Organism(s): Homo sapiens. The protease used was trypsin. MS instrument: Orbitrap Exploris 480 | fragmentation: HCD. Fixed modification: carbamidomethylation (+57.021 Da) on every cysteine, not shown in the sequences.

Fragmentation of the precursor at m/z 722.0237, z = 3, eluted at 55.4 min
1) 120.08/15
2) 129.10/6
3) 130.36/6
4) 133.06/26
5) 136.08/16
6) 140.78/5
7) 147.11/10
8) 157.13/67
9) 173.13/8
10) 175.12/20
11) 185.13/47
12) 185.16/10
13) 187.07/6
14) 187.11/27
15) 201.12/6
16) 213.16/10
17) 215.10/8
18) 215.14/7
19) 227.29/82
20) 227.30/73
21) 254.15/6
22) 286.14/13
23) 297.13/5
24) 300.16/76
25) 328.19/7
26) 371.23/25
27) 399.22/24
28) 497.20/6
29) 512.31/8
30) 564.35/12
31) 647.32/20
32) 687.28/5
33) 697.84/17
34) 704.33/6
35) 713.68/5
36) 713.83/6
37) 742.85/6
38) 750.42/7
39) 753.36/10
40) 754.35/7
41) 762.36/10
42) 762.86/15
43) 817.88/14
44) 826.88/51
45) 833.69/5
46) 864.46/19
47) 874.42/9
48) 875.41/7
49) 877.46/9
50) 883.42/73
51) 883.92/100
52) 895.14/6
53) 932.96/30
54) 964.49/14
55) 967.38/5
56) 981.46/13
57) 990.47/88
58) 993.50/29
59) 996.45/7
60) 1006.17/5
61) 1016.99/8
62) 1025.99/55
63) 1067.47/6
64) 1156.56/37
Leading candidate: LADVLEETHYENGEYIIR
Confidence: 99%
Molecular formula: C96H146N24O33 | Calculated monoisotopic mass: 2163.0484 Da | Mass error: +0.4 ppm | Explained intensity: 73% | Backbone bonds with an ion: 14 of 17 | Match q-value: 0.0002 | Source protein: cGMP-dependent protein kinase 1 (PRKG1, Q13976) | Location: 233-250 | Species: Homo sapiens | Measured neutral mass: 2163.049 Da
Labelled peaks:
imm. Y	136.08
a2	157.13
y1	175.12
b2	185.13
int. VL-CO	185.16
int. AD	187.07
int. DV-CO	187.11
int. VL	213.16
int. DV	215.10
int. ADV	286.14
b3	300.16
int. DVL	328.19
a4	371.23
b4	399.22
int. EETH	497.20
b5	512.31
y4	564.35
y10²⁺	647.32
y11²⁺	697.84
y6	750.42
y12-H2O²⁺	753.36
y12²⁺	762.36
y12²⁺+i	762.86
y13-H2O²⁺	817.88
y13²⁺	826.88
y7	864.46
y14-H2O²⁺	874.42
y14²⁺	883.42
y14²⁺+i	883.92
y15²⁺	932.96
y16-H2O²⁺	981.46
y16²⁺	990.47
y8	993.50
y17-H2O²⁺	1016.99
y17²⁺	1025.99
y9	1156.56